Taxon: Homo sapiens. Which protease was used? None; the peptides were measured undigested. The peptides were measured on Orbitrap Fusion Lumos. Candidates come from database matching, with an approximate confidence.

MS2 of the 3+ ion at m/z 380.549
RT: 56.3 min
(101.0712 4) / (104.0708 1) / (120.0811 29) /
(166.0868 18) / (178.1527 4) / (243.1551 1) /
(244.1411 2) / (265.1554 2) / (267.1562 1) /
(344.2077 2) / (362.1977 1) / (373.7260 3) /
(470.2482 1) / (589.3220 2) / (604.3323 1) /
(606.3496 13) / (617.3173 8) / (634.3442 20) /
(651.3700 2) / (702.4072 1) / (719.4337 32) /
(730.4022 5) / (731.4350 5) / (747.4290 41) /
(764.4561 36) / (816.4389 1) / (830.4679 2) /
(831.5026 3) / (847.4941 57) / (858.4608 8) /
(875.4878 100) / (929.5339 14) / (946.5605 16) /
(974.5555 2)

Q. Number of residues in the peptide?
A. The peptide is 9 residues long.

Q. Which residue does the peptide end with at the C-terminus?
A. F (phenylalanine).

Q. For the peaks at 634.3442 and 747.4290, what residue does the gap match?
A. Spacing 113.0848 -> leucine or isoleucine (L/I), residue mass 113.0841.

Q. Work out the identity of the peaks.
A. 166.0868 -> y(1), 265.1554 -> y(2), 244.1411 -> b(4)++, 634.3442 -> b(5), 747.4290 -> b(6), 875.4878 -> b(7), 974.5555 -> b(8), 470.2482 -> b(4)-NH3, 617.3173 -> b(5)-NH3, 730.4022 -> b(6)-NH3, 858.4608 -> b(7)-NH3, 606.3496 -> a(5), 719.4337 -> a(6), 847.4941 -> a(7), 946.5605 -> a(8), 101.0712 -> immonium Q, 120.0811 -> immonium F

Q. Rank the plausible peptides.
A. RRSSFLQVF, very high

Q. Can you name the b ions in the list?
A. b4, b5, b6, b7 and b8.

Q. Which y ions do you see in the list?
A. y1 and y2.

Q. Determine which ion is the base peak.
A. m/z 875.4878 is assigned as b(7), that is, the first 7 residues (RRSSFLQ), charge 1+.

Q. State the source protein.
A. Protein transport protein Sec23A (SEC23A, Q15436), residues 585 to 593.